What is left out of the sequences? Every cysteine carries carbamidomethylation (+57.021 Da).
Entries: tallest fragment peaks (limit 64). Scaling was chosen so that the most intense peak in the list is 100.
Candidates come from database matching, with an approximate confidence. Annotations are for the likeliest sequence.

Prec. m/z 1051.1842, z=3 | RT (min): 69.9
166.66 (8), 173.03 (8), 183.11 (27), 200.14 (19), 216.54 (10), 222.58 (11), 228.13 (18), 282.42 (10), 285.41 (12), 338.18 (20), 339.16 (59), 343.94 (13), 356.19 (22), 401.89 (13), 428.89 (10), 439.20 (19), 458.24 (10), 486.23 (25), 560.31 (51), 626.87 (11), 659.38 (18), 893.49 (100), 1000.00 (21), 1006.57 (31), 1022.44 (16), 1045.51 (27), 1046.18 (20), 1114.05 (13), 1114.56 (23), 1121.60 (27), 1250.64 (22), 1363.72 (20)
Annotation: 893.49 y9, 339.16 b3-NH3, 560.31 y6, 1006.57 y10, 1045.51 p-NH3^3, 1121.60 y11, 486.23 b4-NH3, 1250.64 y12, 356.19 b3, 1000.00 y20^2, 338.18 b3-H2O, 1363.72 y13, 200.14 a2, 439.20 internal-QFY, 659.38 y7, 228.13 b2, 1022.44 b8-H2O, 1114.05 y22^2
Assignment: QVQFYCVDLGGGGLMYLEDLPHVGGVATR, 90%
Mods: only the fixed ones | Chemical formula: C140H215N37O42S2 | Intensity explained: 74% | Taxon: Mycolicibacterium smegmatis | Order taken from the database: Q1-V2, F4-V7, D8-L9, G10-Y16, P21-H22, G24-R29

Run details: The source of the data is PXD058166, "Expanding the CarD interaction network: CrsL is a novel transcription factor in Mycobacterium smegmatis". Organism of origin: Mycolicibacterium smegmatis. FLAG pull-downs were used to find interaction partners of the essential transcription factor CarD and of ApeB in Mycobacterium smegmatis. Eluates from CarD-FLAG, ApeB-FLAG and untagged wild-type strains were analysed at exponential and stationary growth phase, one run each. Recorded for this sample: material: cells; genotype: ApeB-FLAG; treatment: anhydrotetracycline induction; dose: 10 ng/mL anhydrotetracycline; time: stationary phase (24 h); medium: Middlebrook 7H9 with 0.2% glycerol and 0.05% Tween 80; extract: anti-FLAG immunoprecipitation eluate. Digestion protease: trypsin. Instrument used: Orbitrap Fusion Lumos. Fragmentation used: HCD.